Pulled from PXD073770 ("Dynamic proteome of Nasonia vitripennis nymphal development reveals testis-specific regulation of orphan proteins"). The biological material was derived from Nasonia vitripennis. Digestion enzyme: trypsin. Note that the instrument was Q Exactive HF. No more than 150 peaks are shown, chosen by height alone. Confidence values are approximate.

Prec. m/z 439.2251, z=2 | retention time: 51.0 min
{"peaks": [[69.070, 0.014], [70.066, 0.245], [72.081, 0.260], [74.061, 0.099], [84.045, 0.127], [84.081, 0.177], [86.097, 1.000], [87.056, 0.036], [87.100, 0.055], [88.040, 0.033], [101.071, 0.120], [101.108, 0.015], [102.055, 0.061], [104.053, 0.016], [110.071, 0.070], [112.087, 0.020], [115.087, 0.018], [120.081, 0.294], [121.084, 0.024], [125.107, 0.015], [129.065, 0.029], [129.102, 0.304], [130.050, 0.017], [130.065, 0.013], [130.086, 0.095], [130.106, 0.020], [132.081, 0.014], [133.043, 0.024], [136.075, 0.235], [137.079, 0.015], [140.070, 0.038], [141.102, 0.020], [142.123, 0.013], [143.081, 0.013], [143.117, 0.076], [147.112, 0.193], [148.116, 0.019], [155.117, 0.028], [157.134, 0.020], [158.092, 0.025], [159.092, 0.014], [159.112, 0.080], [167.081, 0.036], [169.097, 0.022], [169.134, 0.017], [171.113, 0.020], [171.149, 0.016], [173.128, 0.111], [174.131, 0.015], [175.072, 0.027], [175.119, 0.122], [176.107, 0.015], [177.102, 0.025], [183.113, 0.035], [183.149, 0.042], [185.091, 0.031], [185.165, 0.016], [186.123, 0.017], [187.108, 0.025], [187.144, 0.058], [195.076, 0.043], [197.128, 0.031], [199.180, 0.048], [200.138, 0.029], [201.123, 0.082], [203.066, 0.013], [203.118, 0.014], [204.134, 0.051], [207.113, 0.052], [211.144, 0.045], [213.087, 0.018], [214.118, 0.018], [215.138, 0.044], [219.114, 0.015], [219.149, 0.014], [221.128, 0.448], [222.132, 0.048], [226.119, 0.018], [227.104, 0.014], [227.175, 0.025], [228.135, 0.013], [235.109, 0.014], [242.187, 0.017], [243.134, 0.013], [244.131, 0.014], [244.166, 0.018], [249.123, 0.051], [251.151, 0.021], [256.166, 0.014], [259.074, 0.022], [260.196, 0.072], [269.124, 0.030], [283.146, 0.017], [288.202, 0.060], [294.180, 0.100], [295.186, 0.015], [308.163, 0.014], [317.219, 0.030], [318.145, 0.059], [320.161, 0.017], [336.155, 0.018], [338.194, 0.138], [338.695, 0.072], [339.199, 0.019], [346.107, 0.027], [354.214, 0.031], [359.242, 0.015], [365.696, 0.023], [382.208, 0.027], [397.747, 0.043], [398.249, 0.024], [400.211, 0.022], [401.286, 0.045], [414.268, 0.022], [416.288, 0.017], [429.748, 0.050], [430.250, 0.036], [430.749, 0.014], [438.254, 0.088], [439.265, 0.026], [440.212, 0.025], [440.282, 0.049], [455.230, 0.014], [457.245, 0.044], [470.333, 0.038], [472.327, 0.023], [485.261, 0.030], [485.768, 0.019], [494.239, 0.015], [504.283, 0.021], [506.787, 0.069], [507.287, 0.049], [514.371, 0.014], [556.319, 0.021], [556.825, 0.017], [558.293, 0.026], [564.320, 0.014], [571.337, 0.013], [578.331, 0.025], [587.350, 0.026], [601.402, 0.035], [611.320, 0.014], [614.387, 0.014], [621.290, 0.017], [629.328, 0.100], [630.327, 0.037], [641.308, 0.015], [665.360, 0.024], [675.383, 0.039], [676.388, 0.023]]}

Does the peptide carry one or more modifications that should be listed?
No reportable modification.

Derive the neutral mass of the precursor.
Neutral mass = 2 × (m/z − 1.00728) = 876.436 Da.

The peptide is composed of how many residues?
A total of 7 residues.

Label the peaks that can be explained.
m/z 147.11: y(1)
m/z 294.18: y(2)
m/z 457.25: y(3)
m/z 558.29: y(4)
m/z 629.33: y(5)
m/z 249.12: b(2)
m/z 320.16: b(3)
m/z 129.10: y(1)-H2O
m/z 130.09: y(1)-NH3
m/z 611.32: y(5)-H2O
m/z 74.06: a(1)
m/z 221.13: a(2)
m/z 318.15: ATY-H2O internal
m/z 336.16: ATY internal
m/z 84.08: immonium K-NH3
m/z 101.11: immonium K
m/z 120.08: immonium F
m/z 136.08: immonium Y
m/z 121.08: immonium F 13C
m/z 137.08: immonium Y 13C
m/z 148.12: y(1) 13C
m/z 222.13: a(2) 13C
m/z 295.19: y(2) 13C
m/z 630.33: y(5) 13C

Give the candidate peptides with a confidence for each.
TFATYFK
Match probability: 0.99

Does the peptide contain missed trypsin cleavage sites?
None were missed.

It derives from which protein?
Leucine-rich PPR motif-containing protein, mitochondrial (A0A7M7LV84), residues 1268 to 1274.

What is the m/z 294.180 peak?
What appears at m/z 294.180 is y(2), namely the last 2 residues (FK), charge 1+.

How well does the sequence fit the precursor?
We calculate m/z 439.2264, so the error is -2.9 ppm.